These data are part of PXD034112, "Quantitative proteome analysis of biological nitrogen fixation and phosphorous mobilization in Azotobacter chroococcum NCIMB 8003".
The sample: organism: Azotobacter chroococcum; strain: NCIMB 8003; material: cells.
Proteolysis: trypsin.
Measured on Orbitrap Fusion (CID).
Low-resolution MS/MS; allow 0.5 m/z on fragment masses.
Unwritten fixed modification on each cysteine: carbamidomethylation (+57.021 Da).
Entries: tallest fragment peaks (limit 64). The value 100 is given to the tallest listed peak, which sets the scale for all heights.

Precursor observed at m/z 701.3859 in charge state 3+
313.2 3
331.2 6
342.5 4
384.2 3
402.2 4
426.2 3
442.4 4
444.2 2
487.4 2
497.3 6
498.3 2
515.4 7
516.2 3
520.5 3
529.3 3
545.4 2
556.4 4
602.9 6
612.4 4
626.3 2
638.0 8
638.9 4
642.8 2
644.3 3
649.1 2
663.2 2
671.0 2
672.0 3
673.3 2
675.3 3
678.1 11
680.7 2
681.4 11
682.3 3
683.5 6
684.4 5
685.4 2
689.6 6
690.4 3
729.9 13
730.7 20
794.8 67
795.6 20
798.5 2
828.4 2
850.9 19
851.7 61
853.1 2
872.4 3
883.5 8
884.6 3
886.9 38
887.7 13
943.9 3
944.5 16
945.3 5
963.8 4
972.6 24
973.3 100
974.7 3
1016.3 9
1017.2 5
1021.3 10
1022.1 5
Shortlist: {"ASGDALEAIYAELDAPIVRK": "99%"}
Molecular formula: C93H152N24O31
Precursor error: +14.4 ppm
Explained intensity: 37%
Cleavages seen: 9 of 19
Interpreted peaks:
- 794.8: y14^2+ or b16^2+
- 886.9: y16^2+
- 972.6: y18^2+
- 850.9: b17^2+ or y15^2+
- 729.9: y13^2+
- 678.1: y19^3+
- 1016.3: y19^2+
- 638.0: y11^2+
- 683.5: y6
- 331.2: b4
- 612.4: y5
- 556.4: y10^2+
- 644.3: b7
- 313.2: b4-H2O
- 828.4: b9
- 626.3: b7-H2O
- 798.5: y7